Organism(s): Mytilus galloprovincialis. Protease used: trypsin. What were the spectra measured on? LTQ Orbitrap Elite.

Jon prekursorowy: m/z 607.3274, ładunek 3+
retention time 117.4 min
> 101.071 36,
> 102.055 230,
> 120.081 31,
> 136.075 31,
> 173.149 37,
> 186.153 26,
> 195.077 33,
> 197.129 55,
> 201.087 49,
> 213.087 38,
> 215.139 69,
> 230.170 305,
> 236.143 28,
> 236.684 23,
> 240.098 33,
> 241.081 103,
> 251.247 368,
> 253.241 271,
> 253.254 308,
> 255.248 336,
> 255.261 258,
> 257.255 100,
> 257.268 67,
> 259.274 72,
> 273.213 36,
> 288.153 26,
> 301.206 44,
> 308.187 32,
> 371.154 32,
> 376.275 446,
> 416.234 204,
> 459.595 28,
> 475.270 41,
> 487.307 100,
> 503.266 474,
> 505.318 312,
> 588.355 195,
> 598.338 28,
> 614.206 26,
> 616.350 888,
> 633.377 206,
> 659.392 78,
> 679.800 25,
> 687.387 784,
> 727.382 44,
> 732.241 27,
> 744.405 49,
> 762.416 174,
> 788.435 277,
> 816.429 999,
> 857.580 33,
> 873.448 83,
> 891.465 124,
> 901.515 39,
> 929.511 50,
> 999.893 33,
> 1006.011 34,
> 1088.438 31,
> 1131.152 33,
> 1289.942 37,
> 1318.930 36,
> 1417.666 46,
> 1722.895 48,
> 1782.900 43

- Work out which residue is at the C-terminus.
  Lysine, written K.

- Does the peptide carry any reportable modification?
  Affirmative: a TMT 6/10/11-plex tag on the N-terminus and a TMT 6/10/11-plex tag on K12.

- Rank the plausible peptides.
  [TMT6plex]-ADSLAEIEEQEK[TMT6plex] (99%)

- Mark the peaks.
  b_6 (816.429); b_4 (616.350); b_5 (687.387); b_3 (503.266); y_1 (376.275); y_2 (505.318); whole tag (230.170); a_6 (788.435); Imm-E (102.055); y_3 (633.377); b_2 (416.234); a_4 (588.355); y_4 (762.416); y_5 (891.465); y_2-H2O (487.307); y_5-H2O (873.448); a_5 (659.392); b_7 (929.511); internal AE (201.087); y_4-H2O (744.405); b_1 (301.206); a_3 (475.270); a_7 (901.515); a_1 (273.213); Imm-Q (101.071); y_3-H2O(2+) (308.187); b_4-H2O (598.338)